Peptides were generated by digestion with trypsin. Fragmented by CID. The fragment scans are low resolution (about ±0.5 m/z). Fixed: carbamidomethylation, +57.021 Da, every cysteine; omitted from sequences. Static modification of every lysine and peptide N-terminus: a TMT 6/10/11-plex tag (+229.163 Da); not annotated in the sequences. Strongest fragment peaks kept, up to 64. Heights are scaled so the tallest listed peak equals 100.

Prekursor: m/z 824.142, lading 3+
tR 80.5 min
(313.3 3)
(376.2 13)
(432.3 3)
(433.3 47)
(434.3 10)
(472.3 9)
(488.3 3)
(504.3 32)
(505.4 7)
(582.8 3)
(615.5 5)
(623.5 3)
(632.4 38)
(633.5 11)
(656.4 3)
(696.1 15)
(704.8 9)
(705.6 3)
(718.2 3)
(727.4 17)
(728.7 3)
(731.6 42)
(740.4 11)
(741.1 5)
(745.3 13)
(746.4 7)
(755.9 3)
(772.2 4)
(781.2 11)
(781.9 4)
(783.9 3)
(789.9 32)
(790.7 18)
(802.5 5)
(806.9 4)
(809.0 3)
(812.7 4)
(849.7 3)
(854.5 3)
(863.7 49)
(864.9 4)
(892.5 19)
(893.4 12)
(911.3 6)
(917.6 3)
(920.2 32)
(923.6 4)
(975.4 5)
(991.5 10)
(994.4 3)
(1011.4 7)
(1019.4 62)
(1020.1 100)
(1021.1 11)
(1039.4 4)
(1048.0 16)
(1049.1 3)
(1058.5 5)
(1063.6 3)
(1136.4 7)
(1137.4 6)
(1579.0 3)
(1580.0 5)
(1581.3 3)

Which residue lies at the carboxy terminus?
Lysine, written K.

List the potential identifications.
LEPSAPVNVGNTAVFLQAGK
Assignment confidence: 99%

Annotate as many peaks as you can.
y1+ = 376.2 | y2+ = 433.3 | y2+ iso1 = 434.3 | b2+ = 472.3 | y3+ = 504.3 | y3+ iso1 = 505.4 | y4+ = 632.4 | y4+ iso1 = 633.5 | b4+ = 656.4 | b12-H2O++ = 696.1 | b12++ = 704.8 | b5+ = 727.4 | b13-H2O++ = 731.6 | b13++ = 740.4 | y5+ = 745.3 | y5+ iso1 = 746.4 | b14-H2O++ = 781.2 | b14++ = 789.9 | b15-H2O++ = 854.5 | b15++ = 863.7 | y6+ = 892.5 | y6+ iso1 = 893.4 | b16++ = 920.2 | b7+ = 923.6 | y7+ = 991.5 | b18++ = 1019.4 | b19++ = 1048.0 | b14+ = 1579.0

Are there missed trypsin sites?
None.

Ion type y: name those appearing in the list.
y1, y2, y3, y4, y5, y6 and y7.

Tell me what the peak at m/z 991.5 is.
The peak at m/z 991.5 is assigned to y7+, which represents the last 7 residues (VFLQAGK), charge 1+.

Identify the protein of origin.
MICAL-like protein 2 (Micall2, Q3TN34, Mus musculus), residues 634 to 653.